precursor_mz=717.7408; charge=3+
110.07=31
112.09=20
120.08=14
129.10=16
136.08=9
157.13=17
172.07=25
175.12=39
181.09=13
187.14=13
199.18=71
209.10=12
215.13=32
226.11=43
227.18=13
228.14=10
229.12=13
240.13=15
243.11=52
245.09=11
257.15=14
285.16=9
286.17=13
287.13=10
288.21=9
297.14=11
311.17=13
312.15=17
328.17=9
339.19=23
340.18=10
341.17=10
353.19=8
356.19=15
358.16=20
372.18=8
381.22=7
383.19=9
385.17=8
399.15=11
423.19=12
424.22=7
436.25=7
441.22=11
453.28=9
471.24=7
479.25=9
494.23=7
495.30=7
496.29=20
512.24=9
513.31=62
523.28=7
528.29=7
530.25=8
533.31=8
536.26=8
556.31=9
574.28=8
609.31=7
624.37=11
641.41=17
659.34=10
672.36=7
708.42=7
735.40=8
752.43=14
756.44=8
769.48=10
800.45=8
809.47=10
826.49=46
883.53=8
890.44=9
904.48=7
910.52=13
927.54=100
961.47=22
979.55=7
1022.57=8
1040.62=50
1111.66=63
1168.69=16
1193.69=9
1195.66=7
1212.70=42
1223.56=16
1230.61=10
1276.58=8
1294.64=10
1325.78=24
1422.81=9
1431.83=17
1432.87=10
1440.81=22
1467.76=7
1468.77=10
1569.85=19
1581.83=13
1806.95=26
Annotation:
175.12  y(1)+
288.21  y(2)+
513.31  y(4)+
641.41  y(5)+
826.49  y(7)+
927.54  y(8)+
1040.62  y(9)+
1111.66  y(10)+
1212.70  y(11)+
1325.78  y(12)+
1440.81  y(13)+
1569.85  y(14)+
496.29  y(4)-NH3+
624.37  y(5)-NH3+
752.43  y(6)-NH3+
809.47  y(7)-NH3+
910.52  y(8)-NH3+
1195.66  y(11)-NH3+
1422.81  y(13)-H2O+
199.18  a(2)+
243.11  internal NGA
286.17  internal LTA
287.13  internal TGQ
358.16  internal IED
112.09  immonium R-NH3
Potential peptides:
1. LINGAIEDLTAITGQKPQLR	confident
Modified residues: none
Calculated mass: 2150.2059 Da
Mass error: -2.5 ppm
Protein: Large ribosomal subunit protein uL5 (rplE, Q8NSZ2)
Protein's organism: Corynebacterium glutamicum
Measured neutral mass: 2150.201 Da
Order not fixed by the main ion series: L1-I6, G14-Q15, P17-Q18

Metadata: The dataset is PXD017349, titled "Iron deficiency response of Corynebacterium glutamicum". Biological source: Corynebacterium glutamicum ATCC 13032. Sample conditions: strain: ATCC 13032; genotype: wild type; material: cells; medium: glucose minimal medium; time: late exponential phase; treatment: regular iron; dose: 36 µM iron. Enzyme used for proteolysis: trypsin. The spectra were recorded on TripleTOF 6600.